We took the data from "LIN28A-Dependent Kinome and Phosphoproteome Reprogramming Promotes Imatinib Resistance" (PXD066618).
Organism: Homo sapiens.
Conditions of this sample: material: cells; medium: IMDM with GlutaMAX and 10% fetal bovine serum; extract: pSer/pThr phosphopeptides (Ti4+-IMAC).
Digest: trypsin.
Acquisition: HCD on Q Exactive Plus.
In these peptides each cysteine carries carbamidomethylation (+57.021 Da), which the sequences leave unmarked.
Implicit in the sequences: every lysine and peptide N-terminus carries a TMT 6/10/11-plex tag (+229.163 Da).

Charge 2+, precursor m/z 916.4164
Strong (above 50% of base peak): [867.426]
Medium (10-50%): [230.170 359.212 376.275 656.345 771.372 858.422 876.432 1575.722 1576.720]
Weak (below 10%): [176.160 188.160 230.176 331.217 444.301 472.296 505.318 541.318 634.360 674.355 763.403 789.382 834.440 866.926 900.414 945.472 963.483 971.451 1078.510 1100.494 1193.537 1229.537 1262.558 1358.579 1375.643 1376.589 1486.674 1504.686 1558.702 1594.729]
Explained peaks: [(376.275, "y1 +K"), (505.318, "y2 +E"), (634.360, "y3 +E"), (763.403, "y4 +E"), (834.440, "y5 +A"), (963.483, "y6 +E"), (1078.510, "y7 +D"), (1193.537, "y8 +D"), (359.212, "b1 +E"), (472.296, "b2 +I"), (945.472, "y6-H2O"), (1262.558, "y9-H3PO4"), (1375.643, "y10-H3PO4"), (541.318, "b3-H3PO4"), (656.345, "b4-H3PO4"), (771.372, "b5-H3PO4"), (900.414, "b6-H3PO4"), (971.451, "b7-H3PO4"), (1100.494, "b8-H3PO4"), (1229.537, "b9-H3PO4"), (1358.579, "b10-H3PO4"), (331.217, "a1"), (444.301, "a2"), (867.426, "precursor-H3PO4++"), (230.170, "tag ion")]
Best match: EIS[Phospho]DDEAEEEK (prob. 0.99)
Modifications: phosphorylation on S3
Chemical formula: C67[13C]8H121N14[15N]2O34P
Precursor error: +0.3 ppm
Cleavages seen: 10 of 10
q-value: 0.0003
Residues the ladder does not order: none